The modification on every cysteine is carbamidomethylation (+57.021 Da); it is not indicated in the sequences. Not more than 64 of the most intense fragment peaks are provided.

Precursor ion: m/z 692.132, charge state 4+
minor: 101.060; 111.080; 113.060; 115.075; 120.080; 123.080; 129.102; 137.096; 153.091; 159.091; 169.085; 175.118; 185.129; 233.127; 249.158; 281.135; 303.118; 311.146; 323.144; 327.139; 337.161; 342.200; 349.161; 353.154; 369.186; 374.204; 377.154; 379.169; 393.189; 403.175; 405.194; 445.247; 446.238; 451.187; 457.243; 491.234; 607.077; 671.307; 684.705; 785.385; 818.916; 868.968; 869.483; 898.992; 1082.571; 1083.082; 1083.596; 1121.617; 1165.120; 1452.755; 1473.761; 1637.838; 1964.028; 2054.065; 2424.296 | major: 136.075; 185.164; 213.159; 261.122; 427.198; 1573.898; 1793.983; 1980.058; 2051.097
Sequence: IVEPYIAWGYPNLKSVNELIYKR, 0.90
Elemental formula: C132H201N31O34
Calculated monoisotopic mass: 2764.4952 Da
Share of listed intensity explained: 60%
Bond coverage: 8 of 22
Precursor neutral mass: 2764.499 Da
Order not fixed by the main ion series: I1-V2, P4-I6, G9-Y10, P11-K14, S15-K22
Fragment annotation: 175.118: y1 | 1121.617: y9 | 1573.898: y13 | 1793.983: y15 | 1980.058: y16 | 2051.097: y17 | 2424.296: y20 | 213.159: b2 | 342.200: b3 | 185.164: a2 | 185.129: IA internal | 233.127: PY-CO internal | 261.122: PY internal | 374.204: PYI internal | 136.075: immonium Y | 159.091: immonium W

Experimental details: Species listed for the study: Homo sapiens and Mus musculus. Sample conditions: method: HCD, Orbitrap MS/MS peak list (MaxQuant). The proteins underwent trypsin digestion. Charge deconvolution was applied to those fragments whose charge was readable.